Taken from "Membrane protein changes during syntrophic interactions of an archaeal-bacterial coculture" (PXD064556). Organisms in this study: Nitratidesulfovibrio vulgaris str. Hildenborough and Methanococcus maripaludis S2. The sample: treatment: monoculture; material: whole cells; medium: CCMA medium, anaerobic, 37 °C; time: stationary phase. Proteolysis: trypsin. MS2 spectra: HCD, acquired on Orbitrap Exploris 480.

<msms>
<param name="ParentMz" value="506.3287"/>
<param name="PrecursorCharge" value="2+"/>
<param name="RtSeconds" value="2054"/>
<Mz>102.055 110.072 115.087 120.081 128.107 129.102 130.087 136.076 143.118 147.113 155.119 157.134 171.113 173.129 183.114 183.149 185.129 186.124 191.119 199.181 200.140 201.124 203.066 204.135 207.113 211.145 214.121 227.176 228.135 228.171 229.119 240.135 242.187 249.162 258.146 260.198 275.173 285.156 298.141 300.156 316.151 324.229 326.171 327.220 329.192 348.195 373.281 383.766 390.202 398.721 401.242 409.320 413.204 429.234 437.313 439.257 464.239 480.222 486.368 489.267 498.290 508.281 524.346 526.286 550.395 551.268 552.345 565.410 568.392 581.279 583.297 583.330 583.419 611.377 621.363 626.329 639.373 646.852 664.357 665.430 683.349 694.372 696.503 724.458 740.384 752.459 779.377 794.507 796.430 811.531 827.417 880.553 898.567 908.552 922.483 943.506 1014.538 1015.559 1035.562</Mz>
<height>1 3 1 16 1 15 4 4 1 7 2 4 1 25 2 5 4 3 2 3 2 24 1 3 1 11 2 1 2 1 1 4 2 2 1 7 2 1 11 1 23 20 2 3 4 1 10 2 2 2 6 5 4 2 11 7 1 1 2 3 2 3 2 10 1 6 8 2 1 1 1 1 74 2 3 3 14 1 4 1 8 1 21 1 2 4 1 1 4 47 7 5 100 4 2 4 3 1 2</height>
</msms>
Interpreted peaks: 147.113 is y(1) +K | 260.198 is y(2) +L | 373.281 is y(3) +L | 486.368 is y(4) +L | 583.419 is y(5) +P | 696.503 is y(6) +I | 811.531 is y(7) +D | 898.567 is y(8) +S | 201.124 is b(2) +IS | 316.151 is b(3) +D | 429.234 is b(4) +I | 526.286 is b(5) +P | 639.373 is b(6) +L | 752.459 is b(7) +L | 129.102 is y(1)-H2O | 130.087 is y(1)-NH3 | 242.187 is y(2)-H2O | 794.507 is y(7)-NH3 | 880.553 is y(8)-H2O | 183.114 is b(2)-H2O | 298.141 is b(3)-H2O | 508.281 is b(5)-H2O | 621.363 is b(6)-H2O | 173.129 is a(2) | 401.242 is a(4) | 498.290 is a(5) | 611.377 is a(6) | 724.458 is a(7) | 183.149 is int. IP-CO | 199.181 is int. LL-CO | 203.066 is int. SD | 211.145 is int. IP | 227.176 is int. LL | 229.119 is int. DI | 324.229 is int. IPL | 326.171 is int. DIP | 413.204 is int. SDIP | 437.313 is int. IPLL | 439.257 is int. DIPL
First choice: ISDIPLLLK
Probability: 0.99
Chemical formula: C48H86N10O13
Intensity explained: 76%
Cleavages seen: 8 of 8
Measured neutral mass: 1010.643 Da
Order taken from the database: none